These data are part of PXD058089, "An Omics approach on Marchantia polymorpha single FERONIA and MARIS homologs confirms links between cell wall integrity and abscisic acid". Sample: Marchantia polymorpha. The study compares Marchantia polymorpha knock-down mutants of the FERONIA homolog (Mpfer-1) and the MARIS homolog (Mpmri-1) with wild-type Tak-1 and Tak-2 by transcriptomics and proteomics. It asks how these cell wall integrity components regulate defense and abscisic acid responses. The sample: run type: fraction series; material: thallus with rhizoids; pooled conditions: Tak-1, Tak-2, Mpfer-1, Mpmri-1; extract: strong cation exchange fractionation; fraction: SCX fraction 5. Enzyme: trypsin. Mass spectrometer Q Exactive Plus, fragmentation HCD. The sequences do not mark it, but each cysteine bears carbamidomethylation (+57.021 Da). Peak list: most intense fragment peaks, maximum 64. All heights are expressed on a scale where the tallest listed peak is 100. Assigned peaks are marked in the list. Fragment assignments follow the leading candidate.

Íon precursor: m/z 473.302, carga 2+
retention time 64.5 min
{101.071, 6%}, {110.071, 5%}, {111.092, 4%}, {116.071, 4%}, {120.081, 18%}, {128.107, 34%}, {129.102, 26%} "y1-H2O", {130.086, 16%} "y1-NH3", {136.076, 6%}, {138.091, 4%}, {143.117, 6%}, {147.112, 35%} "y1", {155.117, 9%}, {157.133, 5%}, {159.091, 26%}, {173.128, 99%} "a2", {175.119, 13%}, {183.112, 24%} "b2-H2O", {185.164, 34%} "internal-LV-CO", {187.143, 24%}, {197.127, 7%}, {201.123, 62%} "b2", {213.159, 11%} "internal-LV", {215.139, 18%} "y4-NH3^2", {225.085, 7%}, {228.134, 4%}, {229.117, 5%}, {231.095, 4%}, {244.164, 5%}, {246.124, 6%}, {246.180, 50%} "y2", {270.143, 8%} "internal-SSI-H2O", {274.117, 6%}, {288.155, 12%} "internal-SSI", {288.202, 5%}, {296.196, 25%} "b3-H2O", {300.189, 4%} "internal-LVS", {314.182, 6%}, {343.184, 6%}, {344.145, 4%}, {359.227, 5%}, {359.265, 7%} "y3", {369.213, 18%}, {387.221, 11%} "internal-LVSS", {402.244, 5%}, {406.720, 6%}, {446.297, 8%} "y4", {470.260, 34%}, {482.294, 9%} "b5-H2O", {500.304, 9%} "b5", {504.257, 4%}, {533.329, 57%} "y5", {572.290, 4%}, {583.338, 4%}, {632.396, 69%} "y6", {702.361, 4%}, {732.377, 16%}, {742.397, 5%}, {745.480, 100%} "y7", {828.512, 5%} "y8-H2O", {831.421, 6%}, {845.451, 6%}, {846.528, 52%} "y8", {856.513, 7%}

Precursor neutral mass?
The calculation (m/z − 1.00728) × 2 returns 944.589 Da.

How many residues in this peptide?
9 residues in total.

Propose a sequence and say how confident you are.
VTLVSSIVK [high, 99%]

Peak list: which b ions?
b2 and b5.

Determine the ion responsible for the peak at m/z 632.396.
The peak at m/z 632.396 belongs to y6, i.e. the last 6 residues (VSSIVK), charge 1+.